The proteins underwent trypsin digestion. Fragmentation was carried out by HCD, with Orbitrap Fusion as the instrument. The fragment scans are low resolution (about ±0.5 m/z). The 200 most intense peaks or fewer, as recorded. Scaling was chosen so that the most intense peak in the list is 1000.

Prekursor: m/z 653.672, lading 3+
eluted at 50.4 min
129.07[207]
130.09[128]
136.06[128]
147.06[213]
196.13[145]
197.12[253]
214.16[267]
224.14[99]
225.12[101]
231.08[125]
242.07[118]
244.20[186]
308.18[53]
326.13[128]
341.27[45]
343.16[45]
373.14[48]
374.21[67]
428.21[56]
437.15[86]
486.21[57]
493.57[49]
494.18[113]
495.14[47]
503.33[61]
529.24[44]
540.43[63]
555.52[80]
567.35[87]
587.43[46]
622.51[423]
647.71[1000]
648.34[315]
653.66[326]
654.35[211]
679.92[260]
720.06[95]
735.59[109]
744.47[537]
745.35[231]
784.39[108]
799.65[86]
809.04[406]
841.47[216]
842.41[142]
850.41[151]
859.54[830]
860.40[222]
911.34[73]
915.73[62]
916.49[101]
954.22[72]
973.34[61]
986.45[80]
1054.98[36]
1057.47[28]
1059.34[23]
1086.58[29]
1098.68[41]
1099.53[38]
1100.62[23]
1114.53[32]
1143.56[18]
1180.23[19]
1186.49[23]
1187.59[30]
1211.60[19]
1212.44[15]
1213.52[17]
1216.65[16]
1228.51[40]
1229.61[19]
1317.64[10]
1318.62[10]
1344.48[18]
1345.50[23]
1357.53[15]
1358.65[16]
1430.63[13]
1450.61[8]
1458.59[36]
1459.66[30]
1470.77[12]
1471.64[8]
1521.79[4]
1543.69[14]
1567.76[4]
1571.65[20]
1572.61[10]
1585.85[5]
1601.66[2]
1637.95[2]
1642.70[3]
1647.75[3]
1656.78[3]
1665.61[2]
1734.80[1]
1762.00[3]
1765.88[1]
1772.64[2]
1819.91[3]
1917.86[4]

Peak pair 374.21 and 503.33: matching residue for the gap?
The difference is 129.12, which corresponds to glutamate (E), residue mass 129.04.

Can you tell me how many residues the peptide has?
Number of residues: 17.

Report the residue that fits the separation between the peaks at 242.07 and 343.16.
Observed difference: 101.09. Matching residue: threonine (T). Residue mass: 101.05.

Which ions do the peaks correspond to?
147.06 = y1 | 374.21 = y3 | 503.33 = y4 | 373.14 = y6^2 | 1186.49 = y10 | 622.51 = y11^2 | 1358.65 = y12 | 679.92 = y12^2 | 744.47 = y13^2 | 809.04 = y14^2 | 859.54 = y15^2 | 915.73 = y16^2 | 242.07 = b2 | 343.16 = b3 | 437.15 = b8^2 | 129.07 = y1-H2O | 486.21 = y4-NH3 | 735.59 = y13-H2O^2 | 224.14 = b2-H2O | 225.12 = b2-NH3 | 326.13 = b3-NH3 | 720.06 = b13-H2O^2 | 784.39 = b14-H2O^2 | 841.47 = b15-H2O^2 | 214.16 = a2 | 850.41 = b15^2 or y15-H2O^2 | 647.71 = parent-H2O^3

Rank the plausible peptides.
QLTEEDGVRSVIEENIK
Estimated confidence: 0.99
Alternative assignments: -

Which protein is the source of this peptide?
Acetyl-CoA carboxylase 1 (Acaca, Q5SWU9), residues 2276 to 2292.

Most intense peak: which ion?
At m/z 647.71: parent-H2O^3, corresponding to the whole peptide after loss of water.

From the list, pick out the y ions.
y1, y3, y4, y6, y10, y11, y12, y13, y14, y15 and y16.